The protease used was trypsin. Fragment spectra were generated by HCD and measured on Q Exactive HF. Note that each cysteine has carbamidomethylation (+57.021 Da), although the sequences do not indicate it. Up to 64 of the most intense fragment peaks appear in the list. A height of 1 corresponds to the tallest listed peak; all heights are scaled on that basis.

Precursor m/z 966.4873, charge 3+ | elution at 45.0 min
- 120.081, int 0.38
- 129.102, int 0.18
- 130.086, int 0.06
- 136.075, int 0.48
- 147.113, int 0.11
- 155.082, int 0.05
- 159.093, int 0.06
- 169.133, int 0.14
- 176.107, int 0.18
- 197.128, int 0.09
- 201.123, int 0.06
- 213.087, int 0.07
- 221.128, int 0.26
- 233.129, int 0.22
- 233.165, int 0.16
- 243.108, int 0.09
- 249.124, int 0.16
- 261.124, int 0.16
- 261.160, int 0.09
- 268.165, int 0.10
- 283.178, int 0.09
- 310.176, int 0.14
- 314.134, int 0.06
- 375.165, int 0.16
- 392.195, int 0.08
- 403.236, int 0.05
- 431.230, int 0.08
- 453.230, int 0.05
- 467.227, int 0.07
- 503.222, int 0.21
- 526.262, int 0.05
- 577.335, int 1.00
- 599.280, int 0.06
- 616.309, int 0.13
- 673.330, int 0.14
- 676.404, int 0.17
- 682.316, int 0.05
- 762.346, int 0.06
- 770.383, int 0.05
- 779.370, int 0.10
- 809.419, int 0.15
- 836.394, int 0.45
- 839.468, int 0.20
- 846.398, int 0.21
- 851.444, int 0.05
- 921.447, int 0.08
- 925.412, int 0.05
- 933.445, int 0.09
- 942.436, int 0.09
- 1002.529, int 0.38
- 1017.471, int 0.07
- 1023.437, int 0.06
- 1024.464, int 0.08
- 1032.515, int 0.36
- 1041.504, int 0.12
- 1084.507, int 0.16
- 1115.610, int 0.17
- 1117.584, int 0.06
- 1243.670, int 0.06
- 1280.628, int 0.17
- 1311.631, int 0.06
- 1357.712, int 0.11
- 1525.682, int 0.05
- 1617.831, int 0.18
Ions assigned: 120.081: immonium F, 129.102: y1-H2O, 130.086: y1-NH3, 136.075: immonium Y, 147.113: y1, 155.082: internal-PG, 169.133: internal-PV-CO, 197.128: internal-PV, 221.128: a2, 233.129: internal-YP-CO, 243.108: internal-NQ, 249.124: b2, 261.124: internal-YP, 268.165: internal-PGL, 283.178: internal-PGK, 310.176: y2, 375.165: internal-PYN, 431.230: internal-PGLY, 503.222: internal-PYNQ, 526.262: internal-PGKNE, 577.335: y5, 616.309: internal-PYNQL, 673.330: internal-PGKNEF, 676.404: y6, 779.370: internal-PYNQLY, 809.419: y13²⁺, 839.468: y7, 921.447: b8, 1002.529: y8, 1084.507: b9, 1115.610: y9, 1243.670: y10, 1280.628: b11, 1357.712: y11, 1617.831: y13
Top candidate: FTPGKNEFYPVPYNQLYYVPGLYK (firm, 99%)
Modified residues: none | Elemental formula: C143H197N29O36 | Precursor neutral mass: 2896.440 Da | Residues the ladder does not order: F1-T2, P3-F8, P10-V11, P12-Y13, P20-L22